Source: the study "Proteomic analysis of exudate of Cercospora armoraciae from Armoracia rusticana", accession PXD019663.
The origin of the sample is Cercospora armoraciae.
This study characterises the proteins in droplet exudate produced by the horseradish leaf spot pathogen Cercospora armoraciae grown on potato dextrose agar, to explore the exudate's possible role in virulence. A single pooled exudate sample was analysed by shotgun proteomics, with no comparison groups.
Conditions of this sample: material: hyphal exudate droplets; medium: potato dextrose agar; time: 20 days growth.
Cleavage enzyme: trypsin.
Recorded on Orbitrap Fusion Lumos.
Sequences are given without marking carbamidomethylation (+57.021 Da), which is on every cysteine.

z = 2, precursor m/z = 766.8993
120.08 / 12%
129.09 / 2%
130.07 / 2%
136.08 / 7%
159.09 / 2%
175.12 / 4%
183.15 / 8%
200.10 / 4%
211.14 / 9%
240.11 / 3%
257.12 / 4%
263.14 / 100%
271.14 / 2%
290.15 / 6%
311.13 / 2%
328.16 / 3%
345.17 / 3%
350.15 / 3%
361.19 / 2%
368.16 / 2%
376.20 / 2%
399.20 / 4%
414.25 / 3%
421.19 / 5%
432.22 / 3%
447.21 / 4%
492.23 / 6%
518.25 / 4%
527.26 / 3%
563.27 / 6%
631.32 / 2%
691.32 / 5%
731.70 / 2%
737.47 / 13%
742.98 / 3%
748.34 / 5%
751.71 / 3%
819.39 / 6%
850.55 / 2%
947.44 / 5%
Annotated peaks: 263.14 is y2 | 290.15 is b3 | 421.19 is b4 | 492.23 is b5 | 563.27 is b6 | 691.32 is b7 | 748.34 is b8 | 819.39 is b9 | 947.44 is b10 | 183.15 is PL-CO internal | 200.10 is AQ internal | 211.14 is PL internal | 257.12 is AQG internal | 271.14 is AAQ internal | 328.16 is AAQG internal | 350.15 is AFM internal | 120.08 is Imm-F
Putative IDs: {"AAFMAAQGAQPLIPF": "confident"}
Elemental formula: C72H109N17O18S; Theoretical neutral mass: 1531.7857 Da; Precursor mass error: -1.1 ppm; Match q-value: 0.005; Termini: one end was not made by the enzyme